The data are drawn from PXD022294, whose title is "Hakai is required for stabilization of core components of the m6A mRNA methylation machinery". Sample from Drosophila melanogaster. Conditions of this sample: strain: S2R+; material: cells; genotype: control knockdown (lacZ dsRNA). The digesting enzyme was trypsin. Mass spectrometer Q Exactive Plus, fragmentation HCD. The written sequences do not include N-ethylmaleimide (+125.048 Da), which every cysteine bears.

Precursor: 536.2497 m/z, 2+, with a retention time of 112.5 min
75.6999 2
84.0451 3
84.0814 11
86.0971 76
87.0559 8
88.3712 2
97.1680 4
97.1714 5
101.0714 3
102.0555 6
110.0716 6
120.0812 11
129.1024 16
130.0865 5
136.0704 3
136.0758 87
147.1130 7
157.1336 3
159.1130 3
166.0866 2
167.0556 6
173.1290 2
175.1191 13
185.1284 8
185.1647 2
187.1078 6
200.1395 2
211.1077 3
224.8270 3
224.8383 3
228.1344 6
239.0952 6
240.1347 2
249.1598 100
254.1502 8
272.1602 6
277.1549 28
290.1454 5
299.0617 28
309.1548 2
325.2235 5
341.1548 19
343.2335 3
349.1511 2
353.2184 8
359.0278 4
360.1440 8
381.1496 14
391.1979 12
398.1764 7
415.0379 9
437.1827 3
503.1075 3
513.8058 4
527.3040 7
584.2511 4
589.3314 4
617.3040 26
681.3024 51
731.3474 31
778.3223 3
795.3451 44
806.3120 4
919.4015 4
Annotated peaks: {"imm. L/I": 86.0971, "imm. N": 87.0559, "imm. F": 120.0812, "imm. Y": 136.0758, "y1": 175.1191, "internal-IN-CO": 200.1395, "internal-IN": 228.1344, "a2": 249.1598, "b2": 277.1549, "y2": 290.1454, "y5-CH4SO^2+": 309.1548, "y5^2+": 341.1548, "b3": 391.1979, "y6^2+": 398.1764, "y3": 437.1827, "y4": 584.2511, "b5-H2O": 617.3040, "y5": 681.3024, "y6-CH4SO": 731.3474, "y6-NH3": 778.3223, "y6": 795.3451}
Top hit: YINPFM(ox)DR 99%
Formula: C48H70N12O14S
Calculated monoisotopic mass: 1070.4855 Da
Bonds covered: 6 of 7
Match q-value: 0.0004
From protein: Importin-9 (Ipo9, Q9VGP4)
Organism: Drosophila melanogaster
Measured neutral mass: 1070.485 Da
Order not shown by the fragments: Y1-I2